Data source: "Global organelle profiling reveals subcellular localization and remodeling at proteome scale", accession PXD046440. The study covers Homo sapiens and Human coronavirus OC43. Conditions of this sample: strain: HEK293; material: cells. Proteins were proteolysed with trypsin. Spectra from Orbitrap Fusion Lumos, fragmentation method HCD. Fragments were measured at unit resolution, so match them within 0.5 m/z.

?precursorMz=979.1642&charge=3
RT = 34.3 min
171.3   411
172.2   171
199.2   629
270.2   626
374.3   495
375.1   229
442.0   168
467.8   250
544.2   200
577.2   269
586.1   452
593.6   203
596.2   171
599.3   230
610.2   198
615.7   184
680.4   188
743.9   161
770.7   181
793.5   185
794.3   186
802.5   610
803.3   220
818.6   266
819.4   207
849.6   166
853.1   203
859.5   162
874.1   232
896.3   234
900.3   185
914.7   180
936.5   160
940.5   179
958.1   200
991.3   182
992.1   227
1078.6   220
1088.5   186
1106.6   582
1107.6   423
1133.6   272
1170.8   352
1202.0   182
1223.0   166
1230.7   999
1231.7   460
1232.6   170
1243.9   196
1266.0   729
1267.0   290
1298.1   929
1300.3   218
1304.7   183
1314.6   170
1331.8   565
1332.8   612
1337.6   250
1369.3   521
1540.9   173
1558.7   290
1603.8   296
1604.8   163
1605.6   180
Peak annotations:
818.6 → y7
1133.6 → y10
1230.7 → y11
1603.8 → y14
802.5 → y14^2+
1298.1 → y23^2+
1369.3 → y25^2+
199.2 → b2
270.2 → b3
1106.6 → b11
1332.8 → b13
1558.7 → b15
793.5 → y14-H2O^2+
859.5 → b9-NH3
1088.5 → b11-H2O
1078.6 → a11
171.3 → a2 or b4^2+
1231.7 → y11 13C
1604.8 → y14 13C
Peptide call: VVAAPQRPGTEPQ[Deamidated]PEM[Oxidation]PDTVLQSETLK
Estimated probability: 0.40
Other possibilities: VVAAPQRPGTEPQPEM[Oxidation]PDTVLQSETLK at M+1 (0.40); VVAAPQ[Deamidated]RPGTEPQPEM[Oxidation]PDTVLQSETLK (0.05)
From protein: Mitochondrial proton/calcium exchanger protein (LETM1, O95202)
Position in protein: 500-526
Taxon: Homo sapiens
Observed mass: 2934.471 Da